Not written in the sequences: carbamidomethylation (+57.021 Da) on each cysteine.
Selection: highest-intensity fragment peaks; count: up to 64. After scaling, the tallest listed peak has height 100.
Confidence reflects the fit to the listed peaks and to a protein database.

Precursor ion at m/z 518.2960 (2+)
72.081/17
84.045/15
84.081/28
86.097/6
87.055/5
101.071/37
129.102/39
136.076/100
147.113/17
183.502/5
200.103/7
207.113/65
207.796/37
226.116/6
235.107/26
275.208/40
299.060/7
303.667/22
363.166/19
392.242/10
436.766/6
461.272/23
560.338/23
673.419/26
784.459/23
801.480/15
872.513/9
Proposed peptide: YAQLVADKK, 99%
Chemical formula: C47H78N12O14; Calculated mass: 1034.5760 Da; Precursor error: +1.4 ppm; Explained intensity: 87%; Order not fixed by the main ion series: A6-D7
Matched peaks:
mz,ion
72.081,imm. V
84.045,imm. Q-NH3
84.081,imm. K-NH3
86.097,imm. L/I
101.071,imm. Q
129.102,y1-H2O
136.076,imm. Y
147.113,y1
200.103,internal-AQ
207.113,a2
235.107,b2
275.208,y2
363.166,b3
392.242,y7-H2O++
436.766,y8++
461.272,y4
560.338,y5
673.419,y6
784.459,y7-NH3
801.480,y7
872.513,y8

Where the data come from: Derived from Burkholderia sp. H5.7(2011). Proteins were digested with trypsin. The mass spectrometer used for acquisition was Q Exactive.